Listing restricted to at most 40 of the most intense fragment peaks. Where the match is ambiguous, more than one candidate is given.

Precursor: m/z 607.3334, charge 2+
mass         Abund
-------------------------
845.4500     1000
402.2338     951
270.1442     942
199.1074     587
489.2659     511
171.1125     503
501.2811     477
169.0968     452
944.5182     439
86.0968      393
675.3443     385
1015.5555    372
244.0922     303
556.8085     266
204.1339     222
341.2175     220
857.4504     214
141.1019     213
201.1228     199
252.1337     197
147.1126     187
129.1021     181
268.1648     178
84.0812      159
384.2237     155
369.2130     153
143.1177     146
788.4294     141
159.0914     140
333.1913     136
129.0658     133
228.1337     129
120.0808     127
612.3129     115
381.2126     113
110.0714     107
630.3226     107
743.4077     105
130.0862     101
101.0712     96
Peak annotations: y1+ (147.1126), y2+ (204.1339), y4+ (402.2338), y5+ (489.2659), y6+ (675.3443), y7+ (788.4294), y8+ (845.4500), y9+ (944.5182), y10+ (1015.5555), y11++ (556.8085), b2+ (199.1074), b3+ (270.1442), b4+ (369.2130), y1-H2O+ (129.1021), y1-NH3+ (130.0862), y4-H2O+ (384.2237), b3-H2O+ (252.1337), a2+ (171.1125), a4+ (341.2175), internal PA-CO (141.1019), internal PA (169.0968), internal AVG (228.1337), internal PAV (268.1648), Imm-K-NH3 (84.0812), Imm-L/I (86.0968), Imm-W (159.0914)
Match: TPAVGLWSPTGK 0.99
Formula: C56H88N14O16
Calculated mass: 1212.6503 Da
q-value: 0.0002
Precursor neutral mass: 1212.652 Da
Order taken from the database: P9-T10

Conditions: Organism: Segatella baroniae B14. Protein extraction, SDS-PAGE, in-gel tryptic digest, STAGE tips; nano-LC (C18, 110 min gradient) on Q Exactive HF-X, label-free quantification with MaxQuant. Sample details: strain: B14; material: cells; medium: M2-B. The digesting enzyme was trypsin. MS/MS fragmentation: HCD.